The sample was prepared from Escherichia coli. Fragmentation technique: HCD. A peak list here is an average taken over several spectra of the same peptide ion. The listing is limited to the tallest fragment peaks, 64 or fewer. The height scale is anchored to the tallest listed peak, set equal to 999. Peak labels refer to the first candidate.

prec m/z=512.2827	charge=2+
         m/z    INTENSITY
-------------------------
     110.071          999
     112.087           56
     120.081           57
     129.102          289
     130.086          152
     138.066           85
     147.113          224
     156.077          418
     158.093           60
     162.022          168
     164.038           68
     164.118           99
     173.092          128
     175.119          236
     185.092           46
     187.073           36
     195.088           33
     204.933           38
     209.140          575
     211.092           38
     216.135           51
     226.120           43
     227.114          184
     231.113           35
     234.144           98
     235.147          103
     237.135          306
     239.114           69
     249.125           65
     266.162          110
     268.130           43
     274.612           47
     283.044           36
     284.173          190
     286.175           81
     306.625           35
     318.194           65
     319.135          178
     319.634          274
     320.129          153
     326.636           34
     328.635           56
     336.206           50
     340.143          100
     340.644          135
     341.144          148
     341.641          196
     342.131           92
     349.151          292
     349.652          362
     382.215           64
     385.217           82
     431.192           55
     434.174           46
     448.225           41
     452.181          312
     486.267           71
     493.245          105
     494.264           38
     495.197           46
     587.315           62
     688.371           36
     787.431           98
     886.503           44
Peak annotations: 147.11 (y1 +K), 284.17 (y2 +H), 385.22 (y3 +T), 486.27 (y4 +T), 587.32 (y5 +T), 688.37 (y6 +T), 787.43 (y7 +V), 886.50 (y8 +V), 237.14 (b2 +HV), 336.21 (b3 +V), 129.10 (y1-H2O), 130.09 (y1-NH3), 266.16 (y2-H2O), 318.19 (b3-H2O), 209.14 (a2), 110.07 (H immonium)
Top hit: HVVTTTTHK
Match confidence: near certain, 99%
Next best: nothing close
Mods: none; Monoisotopic mass: 1022.5509 Da; Share of listed intensity explained: 39%; Cleavages seen: 8 of 8; Protein match: Serine hydroxymethyltransferase (glyA, P0A825); Species: Escherichia coli